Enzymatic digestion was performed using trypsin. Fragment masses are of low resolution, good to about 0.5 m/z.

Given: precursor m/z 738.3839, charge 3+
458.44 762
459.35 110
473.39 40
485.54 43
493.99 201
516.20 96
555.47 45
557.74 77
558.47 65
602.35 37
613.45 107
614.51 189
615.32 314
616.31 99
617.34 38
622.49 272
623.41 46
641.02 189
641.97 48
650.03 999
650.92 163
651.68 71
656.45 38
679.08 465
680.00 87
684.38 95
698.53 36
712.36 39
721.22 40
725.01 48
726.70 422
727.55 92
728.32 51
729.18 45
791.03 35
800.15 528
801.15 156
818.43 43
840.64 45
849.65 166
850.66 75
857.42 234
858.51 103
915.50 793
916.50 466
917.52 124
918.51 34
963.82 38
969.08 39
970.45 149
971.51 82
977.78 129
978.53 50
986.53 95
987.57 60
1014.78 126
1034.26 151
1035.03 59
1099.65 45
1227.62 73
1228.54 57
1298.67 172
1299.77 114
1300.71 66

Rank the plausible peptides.
DATDLVEILEQAPSEENVLK, 0.90

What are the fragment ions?
458.44  y8(2+)
473.39  y4
493.99  y9(2+)
516.20  b5
557.74  y10(2+)
602.35  y5
613.45  y11-H2O(2+)
614.51  b11(2+)
615.32  b6
616.31  b6 isotope
622.49  y11(2+)
641.02  b12-H2O(2+)
650.03  b12(2+)
679.08  y12(2+)
698.53  b13(2+)
800.15  y14(2+)
818.43  y7
849.65  y15(2+)
857.42  b8
858.51  b8 isotope
915.50  y8
916.50  y8 isotope
970.45  b9
971.51  b9 isotope
977.78  b18(2+)
986.53  y9
987.57  y9 isotope
1034.26  b19(2+)
1099.65  b10
1227.62  b11
1228.54  b11 isotope
1298.67  b12
1299.77  b12 isotope

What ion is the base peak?
m/z 650.03 is labelled b12(2+), which refers to the first 12 residues (DATDLVEILEQA), charge 2+.